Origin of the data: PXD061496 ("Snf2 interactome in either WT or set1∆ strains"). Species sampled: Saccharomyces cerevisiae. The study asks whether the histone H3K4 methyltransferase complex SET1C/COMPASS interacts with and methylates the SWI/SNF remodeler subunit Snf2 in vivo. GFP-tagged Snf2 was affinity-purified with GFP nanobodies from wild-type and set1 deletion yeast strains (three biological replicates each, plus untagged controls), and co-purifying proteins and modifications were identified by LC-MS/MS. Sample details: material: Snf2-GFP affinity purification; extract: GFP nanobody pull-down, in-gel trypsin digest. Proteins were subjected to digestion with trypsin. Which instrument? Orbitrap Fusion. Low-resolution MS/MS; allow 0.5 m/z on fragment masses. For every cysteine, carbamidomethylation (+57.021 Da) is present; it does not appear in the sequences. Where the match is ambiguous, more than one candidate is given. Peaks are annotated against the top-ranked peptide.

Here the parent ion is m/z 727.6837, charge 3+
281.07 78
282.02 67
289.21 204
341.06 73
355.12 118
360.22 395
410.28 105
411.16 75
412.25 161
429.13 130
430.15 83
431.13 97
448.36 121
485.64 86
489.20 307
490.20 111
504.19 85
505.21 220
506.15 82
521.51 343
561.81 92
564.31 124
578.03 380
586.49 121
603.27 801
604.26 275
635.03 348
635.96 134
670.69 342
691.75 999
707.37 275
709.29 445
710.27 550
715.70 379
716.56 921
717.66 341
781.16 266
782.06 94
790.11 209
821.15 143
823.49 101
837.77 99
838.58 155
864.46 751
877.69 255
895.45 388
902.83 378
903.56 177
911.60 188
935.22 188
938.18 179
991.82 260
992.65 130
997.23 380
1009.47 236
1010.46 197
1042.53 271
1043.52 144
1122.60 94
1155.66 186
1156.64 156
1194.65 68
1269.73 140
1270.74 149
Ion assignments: -
Match: no confident match
Precursor neutral mass: 2180.029 Da